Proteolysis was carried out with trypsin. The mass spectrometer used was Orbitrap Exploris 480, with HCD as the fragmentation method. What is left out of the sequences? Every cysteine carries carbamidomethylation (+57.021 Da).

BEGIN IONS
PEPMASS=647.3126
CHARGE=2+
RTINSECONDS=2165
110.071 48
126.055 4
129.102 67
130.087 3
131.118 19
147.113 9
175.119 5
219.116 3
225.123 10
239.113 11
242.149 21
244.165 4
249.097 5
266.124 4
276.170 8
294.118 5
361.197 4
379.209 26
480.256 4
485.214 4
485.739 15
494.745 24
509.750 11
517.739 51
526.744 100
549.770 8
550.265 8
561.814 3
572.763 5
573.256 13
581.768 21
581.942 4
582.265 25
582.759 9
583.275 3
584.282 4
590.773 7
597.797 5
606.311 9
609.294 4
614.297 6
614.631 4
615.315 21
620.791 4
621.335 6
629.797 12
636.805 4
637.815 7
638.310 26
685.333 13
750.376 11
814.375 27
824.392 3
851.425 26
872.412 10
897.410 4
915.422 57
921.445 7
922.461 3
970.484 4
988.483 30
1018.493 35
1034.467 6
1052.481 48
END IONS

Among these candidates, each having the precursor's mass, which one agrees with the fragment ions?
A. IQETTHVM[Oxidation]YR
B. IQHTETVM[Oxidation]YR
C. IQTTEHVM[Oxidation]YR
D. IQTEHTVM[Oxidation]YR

IQHTETVM[Oxidation]YR, listed as B. Matching b and y ions: 7 for A, 13 for B, 7 for C and 9 for D.

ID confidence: 0.99
Fragment assignments: {"526.74": "y8 2+", "915.42": "y7", "517.74": "y8-H2O 2+", "110.07": "H immonium", "1052.48": "y8", "988.48": "y8-CH4SO", "814.38": "y6", "638.31": "parent-H2O 2+", "851.43": "y7-CH4SO", "379.21": "b3", "582.27": "y9-NH3 2+", "494.75": "y8-CH4SO 2+", "615.32": "parent-CH4SO 2+", "581.77": "y9-H2O 2+", "242.15": "b2", "685.33": "y5", "239.11": "internal HT", "750.38": "y6-CH4SO", "225.12": "b2-NH3", "590.77": "y9 2+", "1034.47": "y8-H2O", "621.34": "y5-CH4SO", "175.12": "y1", "897.41": "y7-H2O", "480.26": "b4", "584.28": "y4", "361.20": "b3-H2O", "609.29": "b5", "485.21": "y3", "266.12": "internal QH"}